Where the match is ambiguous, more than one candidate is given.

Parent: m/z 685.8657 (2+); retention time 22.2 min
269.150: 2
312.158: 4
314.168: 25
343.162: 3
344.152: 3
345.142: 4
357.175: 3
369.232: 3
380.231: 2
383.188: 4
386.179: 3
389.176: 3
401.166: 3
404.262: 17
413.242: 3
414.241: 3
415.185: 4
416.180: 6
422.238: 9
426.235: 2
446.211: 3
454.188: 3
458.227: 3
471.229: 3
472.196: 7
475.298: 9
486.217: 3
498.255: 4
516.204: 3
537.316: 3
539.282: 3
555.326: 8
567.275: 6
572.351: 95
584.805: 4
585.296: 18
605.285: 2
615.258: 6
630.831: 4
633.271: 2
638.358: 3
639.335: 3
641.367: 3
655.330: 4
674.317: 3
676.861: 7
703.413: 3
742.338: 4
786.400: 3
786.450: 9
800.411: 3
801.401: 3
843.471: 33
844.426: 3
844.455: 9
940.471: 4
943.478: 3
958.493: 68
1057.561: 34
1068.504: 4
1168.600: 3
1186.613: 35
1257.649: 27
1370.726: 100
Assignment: IAEVDGVDPATKR 0.99
Modifications: none; Elemental formula: C58H99N17O21; Theoretical neutral mass: 1369.7201 Da; Precursor mass error: -2.4 ppm; Bonds covered: 10 of 12; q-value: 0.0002; Protein: Poly(3-hydroxyalkanoate) polymerase (CCNA_01444, A0A0H3C9D4); Position in protein: 213-225; Order not shown by the fragments: V7-D8, K12-R13
Peak identities: 312.158 = VDP internal, 314.168 = b3, 401.166 = EVDG internal, 404.262 = y3, 413.242 = b4, 415.185 = AEVD internal, 422.238 = y8²⁺, 471.229 = y9-NH3²⁺, 475.298 = y4, 555.326 = y5-NH3, 567.275 = b6-H2O, 572.351 = y5, 584.805 = y11-H2O²⁺, 585.296 = b6, 676.861 = p-H2O²⁺, 786.450 = y7, 843.471 = y8, 940.471 = y9-H2O, 958.493 = y9, 1057.561 = y10, 1068.504 = b11, 1168.600 = y11-H2O, 1186.613 = y11, 1257.649 = y12, 1370.726 = p

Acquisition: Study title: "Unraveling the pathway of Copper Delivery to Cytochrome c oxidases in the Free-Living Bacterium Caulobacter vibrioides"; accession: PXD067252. Sample species: Caulobacter vibrioides NA1000. Conditions of this sample: strain: NA1000; material: whole cells. Protease: trypsin. Measured on timsTOF Pro.